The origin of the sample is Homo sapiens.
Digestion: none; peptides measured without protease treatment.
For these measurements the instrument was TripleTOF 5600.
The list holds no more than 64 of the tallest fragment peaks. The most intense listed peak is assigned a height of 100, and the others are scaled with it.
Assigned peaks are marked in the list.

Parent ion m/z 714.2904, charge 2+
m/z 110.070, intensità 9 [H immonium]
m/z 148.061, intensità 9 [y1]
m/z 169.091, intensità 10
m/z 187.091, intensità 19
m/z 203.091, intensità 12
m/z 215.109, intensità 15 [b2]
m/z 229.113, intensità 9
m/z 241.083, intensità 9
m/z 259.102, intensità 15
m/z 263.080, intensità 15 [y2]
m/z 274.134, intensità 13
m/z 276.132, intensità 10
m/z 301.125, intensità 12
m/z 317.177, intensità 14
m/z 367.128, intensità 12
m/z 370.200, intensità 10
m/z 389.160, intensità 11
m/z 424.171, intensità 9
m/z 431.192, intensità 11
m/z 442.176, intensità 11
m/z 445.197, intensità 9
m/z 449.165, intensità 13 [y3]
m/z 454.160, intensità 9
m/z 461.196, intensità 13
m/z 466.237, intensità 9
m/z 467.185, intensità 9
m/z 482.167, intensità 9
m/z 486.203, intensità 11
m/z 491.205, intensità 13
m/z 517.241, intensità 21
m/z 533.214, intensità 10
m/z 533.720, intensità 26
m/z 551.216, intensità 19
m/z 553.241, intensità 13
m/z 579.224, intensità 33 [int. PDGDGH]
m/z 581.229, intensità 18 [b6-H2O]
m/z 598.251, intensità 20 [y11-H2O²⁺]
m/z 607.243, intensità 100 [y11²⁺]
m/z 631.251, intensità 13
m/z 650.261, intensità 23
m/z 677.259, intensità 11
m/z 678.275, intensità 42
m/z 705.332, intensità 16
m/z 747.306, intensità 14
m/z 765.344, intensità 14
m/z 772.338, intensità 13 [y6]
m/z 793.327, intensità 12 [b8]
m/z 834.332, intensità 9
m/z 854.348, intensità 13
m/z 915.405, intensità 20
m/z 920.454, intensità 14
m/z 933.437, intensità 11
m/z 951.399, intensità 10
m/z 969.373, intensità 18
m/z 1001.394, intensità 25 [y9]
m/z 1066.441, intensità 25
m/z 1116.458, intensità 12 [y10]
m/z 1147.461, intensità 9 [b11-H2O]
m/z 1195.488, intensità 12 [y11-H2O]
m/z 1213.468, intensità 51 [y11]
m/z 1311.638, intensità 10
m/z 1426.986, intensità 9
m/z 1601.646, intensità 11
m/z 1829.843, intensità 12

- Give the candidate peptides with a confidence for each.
  VDPDGDGHVSWDE
Conf.: near certain
Also possible: n/a

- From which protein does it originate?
  45 kDa calcium-binding protein (SDF4, Q9BRK5), residues 149 to 161.

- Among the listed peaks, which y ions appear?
  y1, y2, y3, y6, y9, y10 and y11.